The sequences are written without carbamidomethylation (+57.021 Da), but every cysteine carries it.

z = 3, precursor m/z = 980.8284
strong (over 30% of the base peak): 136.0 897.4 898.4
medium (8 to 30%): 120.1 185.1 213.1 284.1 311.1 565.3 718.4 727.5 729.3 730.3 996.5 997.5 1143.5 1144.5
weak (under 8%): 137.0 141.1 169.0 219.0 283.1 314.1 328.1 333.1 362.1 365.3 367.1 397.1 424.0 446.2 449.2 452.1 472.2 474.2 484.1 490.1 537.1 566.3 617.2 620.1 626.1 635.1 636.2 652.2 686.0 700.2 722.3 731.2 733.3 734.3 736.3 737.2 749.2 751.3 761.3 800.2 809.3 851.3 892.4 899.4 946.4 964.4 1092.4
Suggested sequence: IVTASYTDLQDYTYYFVPAPWLSVK
ID confidence: confident
PTMs: none
Chemical formula: C142H202N28O40
Matched intensity: 66%
Order not shown by the fragments: I1-V2, A4-S5, T7-D8, D11-Y15, P18-A19, P20-W21, S23-K25
Assignments: [(120.1, "Imm-F"), (136.0, "Imm-Y"), (185.1, "a(2)"), (213.1, "b(2)"), (314.1, "b(3)"), (333.1, "y(3)"), (367.1, "b(4)-H2O"), (446.2, "y(4)"), (472.2, "b(5)"), (617.2, "b(6)-H2O"), (635.1, "b(6)"), (718.4, "b(7)-H2O"), (727.5, "b(13)-H2O++"), (729.3, "y(6)"), (730.3, "y(6) M+1"), (851.3, "b(8)"), (897.4, "y(8)"), (898.4, "y(8) M+1"), (946.4, "b(9)-H2O"), (964.4, "b(9)"), (996.5, "y(9)"), (997.5, "y(9) M+1"), (1092.4, "b(10)"), (1143.5, "y(10)"), (1144.5, "y(19)-H2O++")]

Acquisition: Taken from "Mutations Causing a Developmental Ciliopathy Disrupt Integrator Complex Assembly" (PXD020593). The study covers Drosophila melanogaster and Homo sapiens. Recorded for this sample: strain: S2. Digestion of the proteins employed trypsin. Data acquired on Orbitrap Fusion. Fragment tolerance: 0.5 m/z.